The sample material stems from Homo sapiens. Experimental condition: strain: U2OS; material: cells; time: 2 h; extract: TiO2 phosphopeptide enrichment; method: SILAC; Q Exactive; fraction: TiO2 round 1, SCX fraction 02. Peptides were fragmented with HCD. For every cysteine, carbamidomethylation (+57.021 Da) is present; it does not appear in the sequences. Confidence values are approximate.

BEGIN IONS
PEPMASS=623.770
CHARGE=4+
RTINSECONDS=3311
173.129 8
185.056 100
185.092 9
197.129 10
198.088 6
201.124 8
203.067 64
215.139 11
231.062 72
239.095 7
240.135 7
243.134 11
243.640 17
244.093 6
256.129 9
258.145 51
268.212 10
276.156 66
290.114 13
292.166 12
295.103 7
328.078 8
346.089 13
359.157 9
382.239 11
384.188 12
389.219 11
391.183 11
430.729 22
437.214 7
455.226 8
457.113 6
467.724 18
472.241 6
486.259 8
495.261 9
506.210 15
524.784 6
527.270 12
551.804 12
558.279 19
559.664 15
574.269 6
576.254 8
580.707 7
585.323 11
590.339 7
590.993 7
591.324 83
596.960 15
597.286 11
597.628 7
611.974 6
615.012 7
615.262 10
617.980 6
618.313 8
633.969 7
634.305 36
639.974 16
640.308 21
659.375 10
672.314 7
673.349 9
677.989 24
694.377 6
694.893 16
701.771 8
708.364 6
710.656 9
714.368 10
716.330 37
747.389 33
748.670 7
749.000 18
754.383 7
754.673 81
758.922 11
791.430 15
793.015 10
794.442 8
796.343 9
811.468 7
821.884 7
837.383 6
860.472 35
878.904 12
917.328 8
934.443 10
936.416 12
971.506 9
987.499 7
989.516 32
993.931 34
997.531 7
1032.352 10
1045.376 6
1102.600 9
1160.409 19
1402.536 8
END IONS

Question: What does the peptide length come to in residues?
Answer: 21 residues.

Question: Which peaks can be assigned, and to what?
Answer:
276.156	y2 +EK
391.183	y3 +D
506.210	y4 +D
634.305	y5 +K
747.389	y6 +I
860.472	y7 +L
989.516	y8 +E
495.261	y8++
1102.600	y9 +L
551.804	y9++
673.349	y11++ +DQ
596.960	y15+++
639.974	y16+++ +E
677.989	y17+++ +N
716.330	y18+++ +D
754.673	y19+++ +D
793.015	y20+++ +D
231.062	b2 +DD
346.089	b3 +D
1032.352	b9
993.931	b17++
258.145	y2-H2O
971.506	y8-H2O
486.259	y8-H2O++
328.078	b3-H2O
203.067	a2
215.139	int. LE-CO
243.134	int. LE
244.093	int. NE
359.157	int. KDD
472.241	int. IKDD
640.308	y16+++ isotope

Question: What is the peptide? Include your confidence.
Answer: DDDDNEDRGDDQLELIKDDEK - almost certain, 99%

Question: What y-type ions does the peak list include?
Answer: y2, y3, y4, y5, y6, y7, y8, y9, y11, y15, y16, y17, y18, y19 and y20.

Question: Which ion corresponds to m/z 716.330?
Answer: The ion observed at m/z 716.330 is y18+++. It represents the last 18 residues (DNEDRGDDQLELIKDDEK), charge 3+.

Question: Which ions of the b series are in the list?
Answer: b2, b3, b9 and b17.